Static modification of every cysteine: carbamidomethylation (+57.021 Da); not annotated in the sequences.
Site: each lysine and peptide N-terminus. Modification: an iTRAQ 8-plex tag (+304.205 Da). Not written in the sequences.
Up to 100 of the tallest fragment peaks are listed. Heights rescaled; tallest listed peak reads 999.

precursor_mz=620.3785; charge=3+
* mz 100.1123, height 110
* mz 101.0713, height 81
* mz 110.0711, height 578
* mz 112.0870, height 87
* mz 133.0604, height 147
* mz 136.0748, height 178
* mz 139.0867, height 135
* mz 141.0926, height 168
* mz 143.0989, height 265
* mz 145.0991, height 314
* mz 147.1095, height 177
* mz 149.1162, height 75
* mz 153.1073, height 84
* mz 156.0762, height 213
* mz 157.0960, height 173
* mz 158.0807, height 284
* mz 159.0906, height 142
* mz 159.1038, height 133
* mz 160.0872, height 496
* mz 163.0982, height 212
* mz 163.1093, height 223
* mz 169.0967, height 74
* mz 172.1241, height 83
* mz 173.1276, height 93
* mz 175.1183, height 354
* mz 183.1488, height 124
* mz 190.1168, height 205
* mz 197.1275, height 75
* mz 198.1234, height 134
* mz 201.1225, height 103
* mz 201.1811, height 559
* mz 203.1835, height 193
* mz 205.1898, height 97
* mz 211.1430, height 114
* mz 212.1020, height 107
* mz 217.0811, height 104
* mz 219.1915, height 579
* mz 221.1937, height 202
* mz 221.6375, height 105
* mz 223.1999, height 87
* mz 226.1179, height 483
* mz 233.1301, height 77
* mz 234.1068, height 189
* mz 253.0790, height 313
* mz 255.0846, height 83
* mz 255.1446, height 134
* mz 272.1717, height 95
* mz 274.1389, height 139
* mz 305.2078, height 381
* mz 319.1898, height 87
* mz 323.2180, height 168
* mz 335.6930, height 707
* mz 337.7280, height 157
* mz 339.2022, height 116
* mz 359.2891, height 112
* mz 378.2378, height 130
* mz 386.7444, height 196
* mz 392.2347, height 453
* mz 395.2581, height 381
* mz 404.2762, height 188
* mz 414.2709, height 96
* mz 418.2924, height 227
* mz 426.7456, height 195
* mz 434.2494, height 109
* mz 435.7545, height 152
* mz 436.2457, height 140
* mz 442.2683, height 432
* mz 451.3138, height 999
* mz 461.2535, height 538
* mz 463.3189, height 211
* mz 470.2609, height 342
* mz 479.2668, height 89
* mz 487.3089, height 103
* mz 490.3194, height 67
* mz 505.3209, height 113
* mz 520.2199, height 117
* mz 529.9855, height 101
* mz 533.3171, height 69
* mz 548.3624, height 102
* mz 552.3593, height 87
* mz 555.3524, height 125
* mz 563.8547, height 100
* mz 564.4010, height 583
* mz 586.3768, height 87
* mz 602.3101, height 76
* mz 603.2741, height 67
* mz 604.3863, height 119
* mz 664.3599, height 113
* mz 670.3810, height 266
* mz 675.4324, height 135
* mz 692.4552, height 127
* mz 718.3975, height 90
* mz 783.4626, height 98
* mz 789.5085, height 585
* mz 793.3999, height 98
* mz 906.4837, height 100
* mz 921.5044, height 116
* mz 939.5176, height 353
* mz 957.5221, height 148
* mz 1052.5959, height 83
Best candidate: HIDLSSIPQLK 0.99
Modified residues: only the fixed ones; Molecular formula: C70[13C]14H143N21[15N]2O23; Precursor mass error: -0.0 ppm; Explained intensity: 37%; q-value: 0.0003; From protein: TATA-binding protein interacting (TIP20) domain-containing protein (C7M84_018283, A0A423SHU4); Protein's organism: Penaeus vannamei; Residues the ladder does not order: none
Ions assigned: {"101.0713": "Imm-Q", "110.0711": "Imm-H", "221.6375": "b1++", "335.6930": "b3++", "339.2022": "internal IPQ", "386.7444": "y4-NH3++", "392.2347": "b4++", "395.2581": "y4++", "414.2709": "a1+", "426.7456": "b5-H2O++", "435.7545": "b5++", "442.2683": "b1+", "451.3138": "y1+", "470.2609": "b6-H2O++", "479.2668": "b6++", "555.3524": "b2+", "564.4010": "y2+", "670.3810": "b3+", "675.4324": "y3-NH3+", "692.4552": "y3+", "783.4626": "b4+", "789.5085": "y4+", "939.5176": "b6-H2O+", "957.5221": "b6+", "1052.5959": "b7-H2O+"}

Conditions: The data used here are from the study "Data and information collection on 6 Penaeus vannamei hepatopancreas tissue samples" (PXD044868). The biological material was derived from Penaeus vannamei. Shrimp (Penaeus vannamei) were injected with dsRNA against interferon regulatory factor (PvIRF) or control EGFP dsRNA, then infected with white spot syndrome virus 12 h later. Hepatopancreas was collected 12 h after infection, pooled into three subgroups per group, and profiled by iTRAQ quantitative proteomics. The protein sample was treated with trypsin for digestion. Spectra from Q Exactive HF.